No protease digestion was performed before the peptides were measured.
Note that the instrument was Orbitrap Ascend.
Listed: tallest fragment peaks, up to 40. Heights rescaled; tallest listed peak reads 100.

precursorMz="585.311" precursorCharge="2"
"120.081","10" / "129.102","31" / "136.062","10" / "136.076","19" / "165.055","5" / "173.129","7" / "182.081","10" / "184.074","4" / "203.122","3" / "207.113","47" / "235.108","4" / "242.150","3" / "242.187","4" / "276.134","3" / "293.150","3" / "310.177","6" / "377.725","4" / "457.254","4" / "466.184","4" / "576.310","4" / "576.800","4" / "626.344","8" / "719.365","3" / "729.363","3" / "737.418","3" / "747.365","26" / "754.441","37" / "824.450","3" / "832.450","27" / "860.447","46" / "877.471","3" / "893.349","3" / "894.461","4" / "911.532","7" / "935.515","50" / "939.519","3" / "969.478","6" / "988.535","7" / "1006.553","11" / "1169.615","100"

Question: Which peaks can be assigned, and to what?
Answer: 182.08 (y1 +Y), 310.18 (y2 +K), 935.52 (y7), 235.11 (b2 +SF), 747.37 (b6), 860.45 (b7 +L), 988.54 (b8 +K), 293.15 (y2-NH3), 207.11 (a2), 719.37 (a6), 832.45 (a7), 576.31 (parent-H2O++), 576.80 (parent-NH3++), 1169.62 (parent), 242.15 (int(QL)), 242.19 (int(LK)), 626.34 (int(PRMQL)), 754.44 (int(PRMQLK)), 120.08 (imm. F), 136.08 (imm. Y)

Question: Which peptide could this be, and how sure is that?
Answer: SFPRMQLKY
Chance of being right: 0.95
Not ruled out: none found

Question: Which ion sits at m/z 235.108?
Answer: Peak m/z 235.108 -> b2: the first 2 residues (SF), charge 1+.

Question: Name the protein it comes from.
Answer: Leucine-rich repeats and immunoglobulin-like domains protein 2 (LRIG2, O94898), residues 163 to 171.